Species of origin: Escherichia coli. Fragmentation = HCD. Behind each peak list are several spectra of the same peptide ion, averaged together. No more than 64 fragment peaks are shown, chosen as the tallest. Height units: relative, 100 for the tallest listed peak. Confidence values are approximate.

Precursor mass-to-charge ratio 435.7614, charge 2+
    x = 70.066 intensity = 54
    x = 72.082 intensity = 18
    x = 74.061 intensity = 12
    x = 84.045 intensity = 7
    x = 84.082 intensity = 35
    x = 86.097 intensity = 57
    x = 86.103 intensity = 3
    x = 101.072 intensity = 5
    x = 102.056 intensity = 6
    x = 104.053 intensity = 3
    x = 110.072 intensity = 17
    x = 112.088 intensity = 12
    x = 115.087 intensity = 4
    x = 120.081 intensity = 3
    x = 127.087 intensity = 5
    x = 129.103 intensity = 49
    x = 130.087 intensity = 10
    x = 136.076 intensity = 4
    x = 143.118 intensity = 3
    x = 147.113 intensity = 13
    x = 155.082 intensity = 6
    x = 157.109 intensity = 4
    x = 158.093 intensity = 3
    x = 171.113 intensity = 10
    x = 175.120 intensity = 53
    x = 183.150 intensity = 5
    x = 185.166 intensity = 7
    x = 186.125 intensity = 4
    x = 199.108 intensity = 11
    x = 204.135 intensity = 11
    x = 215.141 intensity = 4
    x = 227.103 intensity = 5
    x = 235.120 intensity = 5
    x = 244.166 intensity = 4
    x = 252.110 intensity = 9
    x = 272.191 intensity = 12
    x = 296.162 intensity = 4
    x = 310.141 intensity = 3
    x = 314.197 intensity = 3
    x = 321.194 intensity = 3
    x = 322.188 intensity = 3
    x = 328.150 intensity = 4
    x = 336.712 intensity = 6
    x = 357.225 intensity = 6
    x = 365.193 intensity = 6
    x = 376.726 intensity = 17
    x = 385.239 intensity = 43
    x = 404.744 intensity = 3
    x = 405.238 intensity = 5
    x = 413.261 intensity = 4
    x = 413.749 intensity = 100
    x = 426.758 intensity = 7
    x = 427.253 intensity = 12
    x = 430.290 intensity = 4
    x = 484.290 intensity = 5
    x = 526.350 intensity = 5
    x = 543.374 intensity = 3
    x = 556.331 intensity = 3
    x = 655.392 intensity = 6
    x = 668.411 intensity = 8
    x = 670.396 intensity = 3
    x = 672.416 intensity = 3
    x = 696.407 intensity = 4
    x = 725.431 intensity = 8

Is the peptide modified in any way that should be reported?
No.

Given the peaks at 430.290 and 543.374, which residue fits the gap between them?
The difference is 113.084, which corresponds to leucine or isoleucine (L/I), residue mass 113.084.

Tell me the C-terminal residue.
Arginine, written R.

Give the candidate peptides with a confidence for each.
TPELVRR
Probability correct: 99%

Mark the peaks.
  70.066 imm(P)
  72.082 imm(V)
  74.061 a1
  84.045 imm(E-H2O)
  86.097 imm(L/I)
  102.056 imm(E)
  112.088 imm(R-NH3)
  157.109 y1-H2O
  158.093 y1-NH3
  171.113 a2
  175.120 y1
  199.108 b2
  227.103 int. PE
  272.191 y4++
  310.141 b3-H2O
  314.197 y2-NH3
  328.150 b3
  336.712 y5++
  376.726 y6-NH3++
  385.239 y6++
  413.261 y3-NH3
  426.758 parent-H2O++
  427.253 parent-NH3++
  430.290 y3
  526.350 y4-NH3
  543.374 y4
  655.392 y5-NH3
  668.411 a6
  672.416 y5
  696.407 b6

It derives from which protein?
Coenzyme A biosynthesis bifunctional protein CoaBC (coaBC, P0ABQ0), residues 21 to 27.

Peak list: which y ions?
y1, y3, y4, y5 and y6.

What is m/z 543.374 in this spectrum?
The peak at m/z 543.374 is y4: the last 4 residues (LVRR), charge 1+.

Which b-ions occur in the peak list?
b2, b3 and b6.